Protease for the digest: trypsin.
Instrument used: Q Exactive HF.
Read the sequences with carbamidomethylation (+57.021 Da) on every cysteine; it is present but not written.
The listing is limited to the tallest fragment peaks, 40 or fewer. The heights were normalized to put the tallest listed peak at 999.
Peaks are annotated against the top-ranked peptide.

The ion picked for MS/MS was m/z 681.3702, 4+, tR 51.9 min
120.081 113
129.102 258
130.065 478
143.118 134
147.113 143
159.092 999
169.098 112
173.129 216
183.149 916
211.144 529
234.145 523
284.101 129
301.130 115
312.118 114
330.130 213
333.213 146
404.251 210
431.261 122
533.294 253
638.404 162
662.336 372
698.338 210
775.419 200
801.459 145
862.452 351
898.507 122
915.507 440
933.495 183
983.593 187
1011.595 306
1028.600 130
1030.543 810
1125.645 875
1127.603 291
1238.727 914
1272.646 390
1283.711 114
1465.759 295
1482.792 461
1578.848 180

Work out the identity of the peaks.
y1-H2O = 129.102, y1 = 147.113, W immonium = 159.092, int(PA) = 169.098, a2 = 183.149, b2 = 211.144, y2 = 234.145, int(NW) = 301.130, int(EEA-H2O) = 312.118, int(EEA) = 330.130, y3 = 333.213, y4 = 404.251, y5 = 533.294, y6 = 662.336, y7 = 775.419, y8 = 862.452, y9 = 933.495, b9 = 1011.595, y10 = 1030.543, y11 = 1127.603, b11 = 1238.727, b14-NH3 = 1578.848

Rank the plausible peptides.
- IPIGTLRPYLNWNGPPASLEEAVSK, probability 98%

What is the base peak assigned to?
Ion W immonium is the peak at m/z 159.092: the immonium ion of tryptophan.

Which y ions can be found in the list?
y1, y2, y3, y4, y5, y6, y7, y8, y9, y10 and y11.